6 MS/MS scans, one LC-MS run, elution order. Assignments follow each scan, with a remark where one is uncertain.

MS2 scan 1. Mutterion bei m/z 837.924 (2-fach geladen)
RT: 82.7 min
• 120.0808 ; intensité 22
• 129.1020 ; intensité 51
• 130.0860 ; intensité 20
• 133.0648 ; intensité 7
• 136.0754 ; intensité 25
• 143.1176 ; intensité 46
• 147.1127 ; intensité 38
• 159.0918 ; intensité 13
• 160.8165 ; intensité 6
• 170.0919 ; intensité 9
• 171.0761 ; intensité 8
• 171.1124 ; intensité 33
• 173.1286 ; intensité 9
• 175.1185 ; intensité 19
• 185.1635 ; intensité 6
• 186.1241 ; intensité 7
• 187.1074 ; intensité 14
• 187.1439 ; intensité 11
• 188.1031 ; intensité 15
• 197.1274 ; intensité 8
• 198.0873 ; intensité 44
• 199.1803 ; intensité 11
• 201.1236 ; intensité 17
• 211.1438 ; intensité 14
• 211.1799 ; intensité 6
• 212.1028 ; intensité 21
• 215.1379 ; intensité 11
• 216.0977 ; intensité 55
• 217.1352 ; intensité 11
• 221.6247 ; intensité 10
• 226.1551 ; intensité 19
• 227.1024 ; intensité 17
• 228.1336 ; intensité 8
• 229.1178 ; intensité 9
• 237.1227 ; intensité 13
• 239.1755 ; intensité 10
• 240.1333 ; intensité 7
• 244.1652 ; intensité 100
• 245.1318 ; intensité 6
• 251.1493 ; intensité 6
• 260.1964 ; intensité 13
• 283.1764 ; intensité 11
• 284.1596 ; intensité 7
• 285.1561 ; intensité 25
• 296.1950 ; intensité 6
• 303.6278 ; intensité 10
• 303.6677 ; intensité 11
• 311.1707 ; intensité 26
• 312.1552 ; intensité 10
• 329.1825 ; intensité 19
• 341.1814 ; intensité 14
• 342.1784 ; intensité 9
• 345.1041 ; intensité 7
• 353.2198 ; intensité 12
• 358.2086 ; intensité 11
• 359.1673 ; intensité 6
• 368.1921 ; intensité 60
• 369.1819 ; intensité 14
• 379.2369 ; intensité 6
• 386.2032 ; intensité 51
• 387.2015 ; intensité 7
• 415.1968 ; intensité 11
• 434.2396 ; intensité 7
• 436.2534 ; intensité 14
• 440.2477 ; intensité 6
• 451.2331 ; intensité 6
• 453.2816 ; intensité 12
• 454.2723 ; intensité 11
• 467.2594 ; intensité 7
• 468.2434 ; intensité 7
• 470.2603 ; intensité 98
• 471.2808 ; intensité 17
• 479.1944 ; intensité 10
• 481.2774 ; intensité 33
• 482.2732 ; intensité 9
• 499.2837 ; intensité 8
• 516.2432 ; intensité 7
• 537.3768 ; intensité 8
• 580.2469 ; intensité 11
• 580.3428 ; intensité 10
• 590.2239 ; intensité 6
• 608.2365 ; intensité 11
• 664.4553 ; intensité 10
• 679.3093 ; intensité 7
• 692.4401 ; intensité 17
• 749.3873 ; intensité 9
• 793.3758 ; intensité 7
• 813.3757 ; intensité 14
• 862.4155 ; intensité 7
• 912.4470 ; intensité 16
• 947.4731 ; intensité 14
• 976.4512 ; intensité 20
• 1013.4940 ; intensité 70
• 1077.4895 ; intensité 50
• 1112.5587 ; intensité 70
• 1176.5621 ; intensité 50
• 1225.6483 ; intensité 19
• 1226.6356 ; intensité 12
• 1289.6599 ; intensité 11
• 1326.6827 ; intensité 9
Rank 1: GINTLVTYD[Dehydrated]M[Oxidation]VPEPK
Confidence: 0.85
Alternative assignments: none in contention
Ions assigned: y1-H2O at 129.10, y1-NH3 at 130.09, imm Y at 136.08, a2 at 143.12, y1 at 147.11, b2 at 171.11, y2-H2O at 226.16, y2 at 244.17, b3 at 285.16, INT-H2O internal at 311.17, INT internal at 329.18, a4 at 358.21, b4-H2O at 368.19, b4-NH3 at 369.18, b4 at 386.20, y4 at 470.26, b5-H2O at 481.28, b5 at 499.28, b6-H2O at 580.34, y7-CH4SO at 749.39, y7 at 813.38, y8-CH4SO at 912.45, y8 at 976.45, y9-CH4SO at 1013.49, y9 at 1077.49, y10-CH4SO at 1112.56, y10 at 1176.56, y11-CH4SO at 1225.65

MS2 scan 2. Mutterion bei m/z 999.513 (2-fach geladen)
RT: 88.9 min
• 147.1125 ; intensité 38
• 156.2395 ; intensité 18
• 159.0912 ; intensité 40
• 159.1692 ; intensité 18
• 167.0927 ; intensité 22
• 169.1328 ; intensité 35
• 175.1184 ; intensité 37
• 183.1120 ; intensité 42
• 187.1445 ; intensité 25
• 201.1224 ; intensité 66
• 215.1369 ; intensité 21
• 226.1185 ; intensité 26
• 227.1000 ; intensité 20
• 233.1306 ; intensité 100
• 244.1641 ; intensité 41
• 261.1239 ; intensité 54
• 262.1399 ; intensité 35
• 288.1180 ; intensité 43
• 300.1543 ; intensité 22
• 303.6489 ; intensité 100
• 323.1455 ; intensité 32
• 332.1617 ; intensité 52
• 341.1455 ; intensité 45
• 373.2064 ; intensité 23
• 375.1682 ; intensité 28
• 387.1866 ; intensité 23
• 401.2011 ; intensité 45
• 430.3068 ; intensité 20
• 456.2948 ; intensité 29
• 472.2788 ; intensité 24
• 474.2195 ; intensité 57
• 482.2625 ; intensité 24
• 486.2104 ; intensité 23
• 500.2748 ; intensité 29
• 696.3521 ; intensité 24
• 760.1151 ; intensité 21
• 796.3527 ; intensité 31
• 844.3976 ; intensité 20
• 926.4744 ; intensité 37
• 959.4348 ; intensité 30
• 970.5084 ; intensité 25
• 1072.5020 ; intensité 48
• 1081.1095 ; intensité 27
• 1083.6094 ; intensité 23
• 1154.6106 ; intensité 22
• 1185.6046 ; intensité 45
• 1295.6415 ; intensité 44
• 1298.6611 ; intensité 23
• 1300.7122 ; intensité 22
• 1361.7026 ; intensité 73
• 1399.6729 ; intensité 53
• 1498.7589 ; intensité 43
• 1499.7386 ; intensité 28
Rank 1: VTEGLVDVILYH[Carbamidomethyl]QPDDK
Confidence: 0.75
Alternative assignments: none in contention
Ions assigned: y1 at 147.11, b2-H2O at 183.11, b2 at 201.12, y2 at 262.14, TEG internal at 288.12, EGL internal at 300.15, QPD internal at 341.15, b4 at 387.19, TEGL internal at 401.20, a5 at 472.28, y4 at 474.22, b5-H2O at 482.26, YH[Carbamidomethyl]Q internal at 486.21, b5 at 500.27, b7-H2O at 696.35, y6 at 796.35, b16²⁺ at 926.47, y7 at 959.43, y8 at 1072.50, y9 at 1185.60, y11 at 1399.67, y12 at 1498.76

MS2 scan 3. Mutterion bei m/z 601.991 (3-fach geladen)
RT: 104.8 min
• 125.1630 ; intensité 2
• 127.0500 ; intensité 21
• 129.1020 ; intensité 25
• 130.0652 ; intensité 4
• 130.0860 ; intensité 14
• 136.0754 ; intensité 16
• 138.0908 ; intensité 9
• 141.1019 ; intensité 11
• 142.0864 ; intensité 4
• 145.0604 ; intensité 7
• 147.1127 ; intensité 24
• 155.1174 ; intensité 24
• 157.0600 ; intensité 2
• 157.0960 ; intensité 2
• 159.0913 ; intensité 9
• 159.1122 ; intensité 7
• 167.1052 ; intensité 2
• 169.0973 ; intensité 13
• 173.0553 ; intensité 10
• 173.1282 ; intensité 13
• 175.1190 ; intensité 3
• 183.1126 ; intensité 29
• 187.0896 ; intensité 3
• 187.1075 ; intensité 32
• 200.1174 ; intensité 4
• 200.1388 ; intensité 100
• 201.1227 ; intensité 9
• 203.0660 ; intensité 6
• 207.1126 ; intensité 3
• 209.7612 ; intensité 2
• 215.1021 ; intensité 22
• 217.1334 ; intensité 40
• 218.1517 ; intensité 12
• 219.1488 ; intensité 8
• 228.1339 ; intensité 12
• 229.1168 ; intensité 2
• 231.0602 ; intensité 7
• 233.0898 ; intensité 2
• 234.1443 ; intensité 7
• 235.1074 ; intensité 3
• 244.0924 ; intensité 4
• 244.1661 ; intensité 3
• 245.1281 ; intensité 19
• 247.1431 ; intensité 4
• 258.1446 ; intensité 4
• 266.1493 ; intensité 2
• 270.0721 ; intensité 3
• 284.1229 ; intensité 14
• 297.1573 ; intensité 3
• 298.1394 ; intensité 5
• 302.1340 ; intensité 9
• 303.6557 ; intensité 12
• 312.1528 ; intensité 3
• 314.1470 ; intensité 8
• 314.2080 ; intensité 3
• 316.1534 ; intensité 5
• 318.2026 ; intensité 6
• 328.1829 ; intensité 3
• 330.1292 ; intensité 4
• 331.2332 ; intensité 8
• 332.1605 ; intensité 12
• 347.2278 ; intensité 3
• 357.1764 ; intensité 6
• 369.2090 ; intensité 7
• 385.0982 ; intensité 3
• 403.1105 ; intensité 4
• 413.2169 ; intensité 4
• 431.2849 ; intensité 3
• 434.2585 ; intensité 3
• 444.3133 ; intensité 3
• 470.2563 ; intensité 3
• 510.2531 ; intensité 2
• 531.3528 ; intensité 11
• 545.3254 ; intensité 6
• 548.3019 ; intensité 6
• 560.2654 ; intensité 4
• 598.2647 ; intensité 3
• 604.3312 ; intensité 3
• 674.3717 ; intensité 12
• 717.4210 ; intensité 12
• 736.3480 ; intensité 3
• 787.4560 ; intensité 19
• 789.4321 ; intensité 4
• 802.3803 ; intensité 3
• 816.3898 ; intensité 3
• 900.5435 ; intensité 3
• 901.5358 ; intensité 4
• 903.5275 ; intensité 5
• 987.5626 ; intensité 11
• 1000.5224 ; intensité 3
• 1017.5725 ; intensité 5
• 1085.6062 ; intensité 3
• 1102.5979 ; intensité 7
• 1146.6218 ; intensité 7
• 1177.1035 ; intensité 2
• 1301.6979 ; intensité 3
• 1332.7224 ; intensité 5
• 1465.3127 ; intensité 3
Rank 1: NLPFSVENK[Carboxymethyl]WSLLAK
Confidence: 0.75
Alternative assignments: none in contention
Ions assigned: y1-H2O at 129.10, y1-NH3 at 130.09, y1 at 147.11, imm W at 159.09, a2 at 200.14, y2-NH3 at 201.12, y2 at 218.15, b2 at 228.13, PFS-H2O internal at 314.15, y3-NH3 at 314.21, y3 at 331.23, PFS internal at 332.16, y4 at 444.31, y5 at 531.35, y6 at 717.42, y7 at 903.53, y8 at 1017.57, y9 at 1146.62, y11 at 1332.72

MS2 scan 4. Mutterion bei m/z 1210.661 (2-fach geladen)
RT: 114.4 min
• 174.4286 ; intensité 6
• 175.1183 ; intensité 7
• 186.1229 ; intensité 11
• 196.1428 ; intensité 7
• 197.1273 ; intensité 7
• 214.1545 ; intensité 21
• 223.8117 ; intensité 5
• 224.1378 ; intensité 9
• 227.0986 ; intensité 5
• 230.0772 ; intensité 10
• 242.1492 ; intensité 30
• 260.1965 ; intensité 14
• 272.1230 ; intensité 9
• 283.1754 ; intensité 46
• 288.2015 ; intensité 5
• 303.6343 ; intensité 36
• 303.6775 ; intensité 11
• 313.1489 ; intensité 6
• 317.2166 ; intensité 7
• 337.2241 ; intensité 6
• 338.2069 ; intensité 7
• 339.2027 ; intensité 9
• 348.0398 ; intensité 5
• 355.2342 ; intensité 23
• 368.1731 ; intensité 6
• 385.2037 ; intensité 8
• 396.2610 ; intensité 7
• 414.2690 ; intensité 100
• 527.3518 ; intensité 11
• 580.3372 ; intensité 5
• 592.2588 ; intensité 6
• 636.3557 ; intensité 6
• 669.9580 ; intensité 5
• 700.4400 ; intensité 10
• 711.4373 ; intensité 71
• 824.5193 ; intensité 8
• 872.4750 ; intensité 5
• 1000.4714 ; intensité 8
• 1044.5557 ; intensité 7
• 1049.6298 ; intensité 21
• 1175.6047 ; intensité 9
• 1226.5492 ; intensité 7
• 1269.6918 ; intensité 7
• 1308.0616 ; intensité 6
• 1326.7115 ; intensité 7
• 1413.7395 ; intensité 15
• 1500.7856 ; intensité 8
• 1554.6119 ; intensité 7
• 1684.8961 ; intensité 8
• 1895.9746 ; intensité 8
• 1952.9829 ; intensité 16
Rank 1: QILLGPNTGLSGGM[Dioxidation]PGALPSLPGKI
Confidence: 0.90
Alternative assignments: none in contention
Ions assigned: GK internal at 186.12, a2 at 214.15, b2-H2O at 224.14, b2 at 242.15, y2 at 260.20, PGK internal at 283.18, PNT internal at 313.15, y3 at 317.22, b3-H2O at 337.22, b3-NH3 at 338.21, PGAL internal at 339.20, b3 at 355.23, y4-H2O at 396.26, y4 at 414.27, y5 at 527.35, y7 at 711.44, y8 at 824.52, y11 at 1049.63, y13 at 1269.69, y14 at 1326.71, y15 at 1413.74, y18 at 1684.90, y20 at 1895.97, y21 at 1952.98

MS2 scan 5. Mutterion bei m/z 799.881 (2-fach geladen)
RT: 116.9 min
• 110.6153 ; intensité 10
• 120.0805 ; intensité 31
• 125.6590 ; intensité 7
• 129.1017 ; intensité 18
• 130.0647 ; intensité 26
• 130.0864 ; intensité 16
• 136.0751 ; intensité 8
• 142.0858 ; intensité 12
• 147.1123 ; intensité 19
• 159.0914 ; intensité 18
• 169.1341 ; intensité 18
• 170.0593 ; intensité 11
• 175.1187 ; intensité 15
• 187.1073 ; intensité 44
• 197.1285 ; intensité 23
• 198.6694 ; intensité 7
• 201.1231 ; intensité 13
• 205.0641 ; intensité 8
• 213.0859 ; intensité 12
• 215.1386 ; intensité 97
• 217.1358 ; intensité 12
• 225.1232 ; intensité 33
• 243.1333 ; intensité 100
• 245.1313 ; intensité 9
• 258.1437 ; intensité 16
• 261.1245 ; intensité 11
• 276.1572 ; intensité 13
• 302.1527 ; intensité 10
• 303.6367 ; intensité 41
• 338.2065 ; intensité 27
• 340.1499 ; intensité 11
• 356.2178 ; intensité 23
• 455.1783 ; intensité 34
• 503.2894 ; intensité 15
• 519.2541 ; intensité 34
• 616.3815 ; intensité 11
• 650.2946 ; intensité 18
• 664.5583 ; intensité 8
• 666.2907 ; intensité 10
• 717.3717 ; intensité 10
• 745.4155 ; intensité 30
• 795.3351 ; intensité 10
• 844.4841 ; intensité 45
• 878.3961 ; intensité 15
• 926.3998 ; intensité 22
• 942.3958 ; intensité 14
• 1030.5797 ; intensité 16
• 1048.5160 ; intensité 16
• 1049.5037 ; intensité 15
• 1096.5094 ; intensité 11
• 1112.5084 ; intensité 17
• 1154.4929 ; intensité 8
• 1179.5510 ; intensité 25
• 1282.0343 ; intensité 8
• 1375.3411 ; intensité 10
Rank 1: ELLMGIFEM[Oxidation]GWEK
Confidence: 0.98
Alternative assignments: none in contention
Ions assigned: imm F at 120.08, y1-H2O at 129.10, y1-NH3 at 130.09, y1 at 147.11, imm W at 159.09, M[Oxidation]G internal at 205.06, a2 at 215.14, LM-CO internal at 217.14, b2-H2O at 225.12, b2 at 243.13, LM internal at 245.13, y2-H2O at 258.14, y2 at 276.16, LMG internal at 302.15, b3-H2O at 338.21, b3 at 356.22, y4 at 519.25, y5 at 666.29, y6 at 795.34, y7 at 942.40, y9 at 1112.51, y10-CH4SO at 1179.55

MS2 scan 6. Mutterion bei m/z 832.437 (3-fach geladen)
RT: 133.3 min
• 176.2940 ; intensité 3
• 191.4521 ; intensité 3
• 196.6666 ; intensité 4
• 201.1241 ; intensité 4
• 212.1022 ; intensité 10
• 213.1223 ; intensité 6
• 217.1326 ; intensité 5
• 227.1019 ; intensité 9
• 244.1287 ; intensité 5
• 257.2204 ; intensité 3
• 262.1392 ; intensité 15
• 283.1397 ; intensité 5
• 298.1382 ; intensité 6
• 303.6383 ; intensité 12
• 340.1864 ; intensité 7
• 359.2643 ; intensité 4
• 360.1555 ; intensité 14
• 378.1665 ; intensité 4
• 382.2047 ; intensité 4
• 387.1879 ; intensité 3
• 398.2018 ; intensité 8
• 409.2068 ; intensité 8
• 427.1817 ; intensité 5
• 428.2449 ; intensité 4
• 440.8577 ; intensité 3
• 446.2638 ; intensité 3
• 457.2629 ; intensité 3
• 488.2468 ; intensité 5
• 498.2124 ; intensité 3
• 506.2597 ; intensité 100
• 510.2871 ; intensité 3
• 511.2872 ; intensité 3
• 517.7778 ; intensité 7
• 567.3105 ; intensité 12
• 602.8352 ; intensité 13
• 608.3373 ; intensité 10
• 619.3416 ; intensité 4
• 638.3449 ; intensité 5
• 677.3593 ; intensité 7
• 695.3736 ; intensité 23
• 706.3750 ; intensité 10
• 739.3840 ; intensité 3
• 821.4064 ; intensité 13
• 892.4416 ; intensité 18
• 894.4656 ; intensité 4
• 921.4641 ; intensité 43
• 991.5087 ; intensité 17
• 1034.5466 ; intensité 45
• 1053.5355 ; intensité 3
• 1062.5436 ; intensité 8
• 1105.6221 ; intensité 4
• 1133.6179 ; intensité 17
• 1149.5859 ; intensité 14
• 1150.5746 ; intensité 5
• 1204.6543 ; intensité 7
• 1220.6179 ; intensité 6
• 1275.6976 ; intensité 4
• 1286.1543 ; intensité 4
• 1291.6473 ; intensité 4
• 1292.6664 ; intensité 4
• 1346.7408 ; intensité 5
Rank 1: LQ[Deamidated]MEAPHIIVGTPGRVFDMLNR
Confidence: 0.35
Alternative assignments: none in contention
Ions assigned: y6²⁺ at 398.20, b9²⁺ at 517.78, b10²⁺ at 567.31, y10²⁺ at 602.84, y7 at 894.47, b8 at 921.46, b9 at 1034.55, a10 at 1105.62, b10 at 1133.62, y10 at 1204.65

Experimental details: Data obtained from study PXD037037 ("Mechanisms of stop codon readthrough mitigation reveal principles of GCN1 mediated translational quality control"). The study covers Caenorhabditis elegans and Homo sapiens. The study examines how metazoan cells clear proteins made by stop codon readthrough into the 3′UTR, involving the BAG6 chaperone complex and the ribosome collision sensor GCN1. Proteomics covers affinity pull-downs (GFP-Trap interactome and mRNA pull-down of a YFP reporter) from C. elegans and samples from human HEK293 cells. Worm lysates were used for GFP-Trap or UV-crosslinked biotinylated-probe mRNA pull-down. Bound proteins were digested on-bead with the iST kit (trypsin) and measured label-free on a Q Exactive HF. The proteins underwent trypsin digestion. Mass spectrometer: Q Exactive HF. Fragmentation method: HCD.